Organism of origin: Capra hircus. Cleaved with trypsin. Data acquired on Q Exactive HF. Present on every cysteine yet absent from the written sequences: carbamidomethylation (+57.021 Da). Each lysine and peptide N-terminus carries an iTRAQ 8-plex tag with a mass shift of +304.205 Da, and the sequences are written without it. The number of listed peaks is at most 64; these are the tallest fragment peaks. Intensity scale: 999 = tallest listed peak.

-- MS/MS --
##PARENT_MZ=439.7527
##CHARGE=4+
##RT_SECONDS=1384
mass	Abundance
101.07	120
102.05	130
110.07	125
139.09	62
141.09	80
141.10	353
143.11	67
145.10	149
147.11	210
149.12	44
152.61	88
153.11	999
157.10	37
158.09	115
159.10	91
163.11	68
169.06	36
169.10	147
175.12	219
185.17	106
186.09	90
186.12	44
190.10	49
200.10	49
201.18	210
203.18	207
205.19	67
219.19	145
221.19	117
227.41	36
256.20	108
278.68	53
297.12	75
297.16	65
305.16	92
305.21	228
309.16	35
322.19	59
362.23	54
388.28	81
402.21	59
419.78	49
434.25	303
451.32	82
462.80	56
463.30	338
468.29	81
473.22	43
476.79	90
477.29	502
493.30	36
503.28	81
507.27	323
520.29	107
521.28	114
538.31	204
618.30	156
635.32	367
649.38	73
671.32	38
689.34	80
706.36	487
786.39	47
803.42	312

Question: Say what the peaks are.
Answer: y1 = 175.12, y2 = 322.19, y4 = 507.27, y5 = 635.32, y6 = 706.36, y7 = 803.42, y7 2+ = 402.21, b1 = 434.25, b2 = 521.28, b3 2+ = 477.29, y1-NH3 = 158.09, y2-NH3 = 305.16, y5-NH3 = 618.30, y6-NH3 = 689.34, y7-NH3 = 786.39, b2-H2O = 503.28, b3-H2O 2+ = 468.29, a2 = 493.30, int PAQ = 297.16, Q immonium = 101.07, E immonium = 102.05

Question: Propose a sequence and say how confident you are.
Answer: ESKPAQGQFR
Assignment confidence: confident
Not ruled out: none

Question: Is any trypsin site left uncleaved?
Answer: None were missed.

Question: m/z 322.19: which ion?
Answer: That's y2 at m/z 322.19, in other words the last 2 residues (FR), charge 1+.

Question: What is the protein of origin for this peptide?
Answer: Collagen alpha-1(XIV) chain (COL14A1, A0A452FPV4), residues 107 to 116; it is shared, with other genes numbering 8.